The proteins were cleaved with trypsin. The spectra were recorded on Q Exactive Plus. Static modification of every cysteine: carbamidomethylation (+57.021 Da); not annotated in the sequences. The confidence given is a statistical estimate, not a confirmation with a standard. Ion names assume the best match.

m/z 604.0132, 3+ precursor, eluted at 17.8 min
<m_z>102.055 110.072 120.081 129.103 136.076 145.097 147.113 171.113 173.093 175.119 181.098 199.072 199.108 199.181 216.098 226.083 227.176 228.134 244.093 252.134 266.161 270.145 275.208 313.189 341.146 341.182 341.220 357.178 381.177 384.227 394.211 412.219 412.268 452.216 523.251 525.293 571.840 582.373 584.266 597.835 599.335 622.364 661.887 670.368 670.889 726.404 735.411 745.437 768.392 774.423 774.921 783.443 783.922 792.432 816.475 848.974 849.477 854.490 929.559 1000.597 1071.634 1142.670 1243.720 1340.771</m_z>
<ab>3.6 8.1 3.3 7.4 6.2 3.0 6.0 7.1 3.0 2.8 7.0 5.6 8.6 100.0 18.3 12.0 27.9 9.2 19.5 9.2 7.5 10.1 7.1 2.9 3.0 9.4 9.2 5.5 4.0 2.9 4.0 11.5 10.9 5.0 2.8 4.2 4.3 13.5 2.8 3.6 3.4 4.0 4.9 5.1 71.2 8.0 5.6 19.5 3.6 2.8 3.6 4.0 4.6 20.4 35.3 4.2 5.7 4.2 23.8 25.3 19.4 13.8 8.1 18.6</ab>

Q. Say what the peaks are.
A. {"y1": 147.113, "y2": 275.208, "y3": 412.268, "y5": 582.373, "y6": 745.437, "y7": 816.475, "y8": 929.559, "y9": 1000.597, "y10": 1071.634, "y11": 1142.670, "y11²⁺": 571.840, "y12": 1243.720, "y12²⁺": 622.364, "y13": 1340.771, "y13²⁺": 670.889, "y14²⁺": 735.411, "y15²⁺": 792.432, "y16²⁺": 848.974, "b2": 227.176, "b3": 341.220, "y1-H2O": 129.103, "y13-H2O²⁺": 661.887, "y14-H2O²⁺": 726.404, "y15-NH3²⁺": 783.922, "a2": 199.181, "internal-TA-CO": 145.097, "internal-GL": 171.113, "internal-TA": 173.093, "internal-PT-H2O": 181.098, "internal-PT": 199.108, "internal-NE-CO": 216.098, "internal-NE-H2O": 226.083, "internal-IN": 228.134, "internal-NE": 244.093, "internal-PTA-H2O": 252.134, "internal-HK": 266.161, "internal-PTA": 270.145, "internal-NEP": 341.146, "internal-PTAA": 341.182, "internal-INE": 357.178, "internal-PTAAA": 412.219, "Imm-E": 102.055, "Imm-H": 110.072, "Imm-Y": 136.076, "y16²⁺ iso1": 849.477}

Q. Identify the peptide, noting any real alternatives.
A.
1) IINEPTAAAIAYGLHKK [99%]

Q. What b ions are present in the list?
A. b2 and b3.